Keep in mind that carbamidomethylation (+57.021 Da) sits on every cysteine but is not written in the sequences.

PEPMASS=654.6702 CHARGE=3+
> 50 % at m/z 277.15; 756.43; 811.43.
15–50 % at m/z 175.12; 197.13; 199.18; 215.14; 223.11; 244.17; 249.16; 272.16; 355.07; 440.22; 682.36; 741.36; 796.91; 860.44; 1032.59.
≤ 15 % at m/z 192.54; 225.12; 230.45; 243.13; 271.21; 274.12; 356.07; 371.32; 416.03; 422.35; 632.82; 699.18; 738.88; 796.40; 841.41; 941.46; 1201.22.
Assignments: 215.14 is a2, 225.12 is b2-H2O, 243.13 is b2, 272.16 is a3, 632.82 is y10(2+), 682.36 is y11(2+), 738.88 is y12(2+), 796.40 is y13(2+), 796.91 is y13(2+)+i, 860.44 is y15(2+), 941.46 is b9-H2O
First choice: ELGADLVFNHYKDDVVK
Confidence: 90%
Competing matches: nothing close
Monoisotopic mass: 1960.9894 Da
Bonds covered: 5 of 16
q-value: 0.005
Neutral mass: 1960.989 Da

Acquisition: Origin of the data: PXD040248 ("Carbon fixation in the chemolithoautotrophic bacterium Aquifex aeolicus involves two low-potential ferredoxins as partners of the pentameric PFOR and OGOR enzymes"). The sample was prepared from Aquifex aeolicus. The sample: strain: VF5; material: cells; medium: SME mineral medium with H2/CO2 and thiosulfate; time: late exponential phase; extract: soluble fraction. Peptides were generated by digestion with trypsin. Setup: Q Exactive, HCD.